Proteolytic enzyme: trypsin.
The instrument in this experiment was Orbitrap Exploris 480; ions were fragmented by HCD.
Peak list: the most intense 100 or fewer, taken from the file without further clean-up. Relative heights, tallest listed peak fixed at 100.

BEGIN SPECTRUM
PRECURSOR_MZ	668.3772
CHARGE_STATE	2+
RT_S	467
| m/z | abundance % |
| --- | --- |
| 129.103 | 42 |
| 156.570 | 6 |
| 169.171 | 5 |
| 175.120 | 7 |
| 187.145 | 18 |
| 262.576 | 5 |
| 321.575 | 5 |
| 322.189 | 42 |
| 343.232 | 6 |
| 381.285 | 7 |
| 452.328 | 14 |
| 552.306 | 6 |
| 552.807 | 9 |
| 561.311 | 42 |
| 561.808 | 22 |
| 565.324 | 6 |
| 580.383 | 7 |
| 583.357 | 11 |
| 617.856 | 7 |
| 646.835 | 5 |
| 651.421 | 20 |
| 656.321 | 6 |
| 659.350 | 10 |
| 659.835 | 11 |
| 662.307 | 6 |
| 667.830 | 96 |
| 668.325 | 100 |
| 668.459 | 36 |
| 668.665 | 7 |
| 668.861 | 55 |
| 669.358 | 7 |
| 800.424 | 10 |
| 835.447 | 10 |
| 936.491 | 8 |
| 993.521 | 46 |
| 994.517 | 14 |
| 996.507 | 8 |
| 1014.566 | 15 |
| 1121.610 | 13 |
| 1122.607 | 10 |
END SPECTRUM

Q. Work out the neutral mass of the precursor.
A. Computed: 1334.740 Da. Method: (m/z − 1.00728) × 2.

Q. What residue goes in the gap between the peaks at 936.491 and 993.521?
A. The separation is 57.030, consistent with glycine (G) at residue mass 57.021.

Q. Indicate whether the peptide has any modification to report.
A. The answer is no.

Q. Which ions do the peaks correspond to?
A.
- 175.12: y1
- 187.15: a2
- 322.19: y2
- 343.23: b3
- 552.31: y10-H2O^2
- 561.31: y10^2
- 561.81: y10^2 iso1
- 617.86: y11^2
- 835.45: y7
- 936.49: y8
- 993.52: y9
- 994.52: y9 iso1
- 1014.57: b10
- 1121.61: y10
- 1122.61: y10 iso1

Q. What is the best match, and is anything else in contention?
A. TLKGTGVNKDFR
Assignment confidence: 0.99
Could also be: none

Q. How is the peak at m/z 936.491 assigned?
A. m/z 936.491 is assigned as y8, that is, the last 8 residues (TGVNKDFR), charge 1+.

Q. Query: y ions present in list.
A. y1, y2, y7, y8, y9, y10 and y11.